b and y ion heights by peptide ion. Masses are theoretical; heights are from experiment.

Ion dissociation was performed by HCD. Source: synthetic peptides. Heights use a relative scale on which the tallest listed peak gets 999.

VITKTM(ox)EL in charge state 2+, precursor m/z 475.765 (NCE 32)
132.102 (110) = y1
213.160 (210) = b2
261.145 (20) = y2
408.180 (110) = y3
509.228 (170) = y4
637.323 (130) = y5
690.385 (20) = b6
738.370 (999) = y6
819.428 (50) = b7
851.454 (180) = y7

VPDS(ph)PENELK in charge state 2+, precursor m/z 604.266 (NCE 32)
147.113 (280) = y1
197.128 (60) = b2
260.197 (200) = y2
312.155 (30) = b3
365.193 (60) = y6(2+)
389.239 (50) = y3
479.154 (30) = b4
503.282 (100) = y4
554.732 (999) = y9(2+)
632.325 (30) = y5
729.378 (460) = y6
896.376 (80) = y7
948.335 (40) = b8
1011.403 (110) = y8
1108.456 (100) = y9

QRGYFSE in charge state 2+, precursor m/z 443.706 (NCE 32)
148.060 (999) = y1
235.092 (689) = y2
285.167 (90) = b2
342.188 (140) = b3
370.180 (30) = b6(2+)
505.252 (749) = b4
652.320 (779) = b5
739.352 (210) = b6

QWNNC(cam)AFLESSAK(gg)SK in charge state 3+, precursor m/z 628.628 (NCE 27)
147.113 (140) = y1
234.145 (90) = y2
361.196 (60) = y6(2+)
476.283 (250) = y3
482.259 (50) = y8(2+)
543.231 (60) = b4
547.320 (310) = y4
591.312 (130) = y10(2+)
634.352 (450) = y5
703.262 (80) = b5
721.384 (999) = y6
774.299 (410) = b6
850.427 (889) = y7
921.367 (250) = b7
963.511 (400) = y8
1034.451 (90) = b8
1110.579 (170) = y9
1181.616 (40) = y10

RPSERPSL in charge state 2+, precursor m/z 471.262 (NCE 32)
132.102 (80) = y1
219.134 (40) = y2
254.161 (90) = b2
313.672 (400) = b5(2+)
316.187 (240) = y3
341.193 (30) = b3
362.198 (20) = b6(2+)
393.211 (210) = y7(2+)
405.714 (250) = b7(2+)
470.236 (260) = b4
472.288 (130) = y4
601.330 (50) = y5
626.337 (70) = b5
688.362 (160) = y6
785.415 (999) = y7

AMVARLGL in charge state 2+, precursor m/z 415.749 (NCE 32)
132.102 (40) = y1
189.123 (20) = y2
203.085 (140) = b2
302.207 (20) = y3
458.309 (50) = y4
529.346 (490) = y5
628.414 (999) = y6
699.397 (10) = b7
759.455 (70) = y7

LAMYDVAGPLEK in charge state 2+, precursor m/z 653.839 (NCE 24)
147.113 (90) = y1
185.128 (649) = b2
276.155 (60) = y2
316.169 (350) = b3
479.232 (80) = b4
486.292 (150) = y4
496.258 (60) = y9(2+)
543.314 (609) = y5
561.779 (470) = y10(2+)
594.259 (120) = b5
597.297 (50) = y11(2+)
614.351 (679) = y6
693.328 (110) = b6
713.419 (340) = y7
764.365 (100) = b7
821.386 (40) = b8
828.446 (929) = y8
991.509 (999) = y9
1031.523 (20) = b10
1122.550 (759) = y10
1160.566 (40) = b11
1193.587 (220) = y11

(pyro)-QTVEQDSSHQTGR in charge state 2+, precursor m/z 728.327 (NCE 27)
175.119 (60) = y1
232.140 (230) = y2
312.155 (170) = b3
333.188 (579) = y3
386.688 (200) = y7(2+)
441.198 (310) = b4
444.202 (90) = y8(2+)
461.247 (509) = y4
508.231 (370) = y9(2+)
569.257 (110) = b5
572.753 (699) = y10(2+)
598.306 (579) = y5
622.287 (230) = y11(2+)
684.284 (220) = b6
685.338 (370) = y6
771.316 (50) = b7
772.370 (999) = y7
887.397 (749) = y8
995.406 (220) = b9
1015.455 (420) = y9
1123.465 (250) = b10
1144.498 (140) = y10
1224.513 (130) = b11

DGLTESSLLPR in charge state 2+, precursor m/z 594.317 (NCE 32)
173.056 (100) = b2
175.119 (90) = y1
272.172 (480) = y2
286.140 (250) = b3
385.256 (210) = y3
387.187 (150) = b4
451.751 (10) = y8(2+)
498.340 (130) = y4
516.230 (20) = b5
672.404 (839) = y6
801.446 (659) = y7
902.494 (999) = y8
1015.578 (20) = y9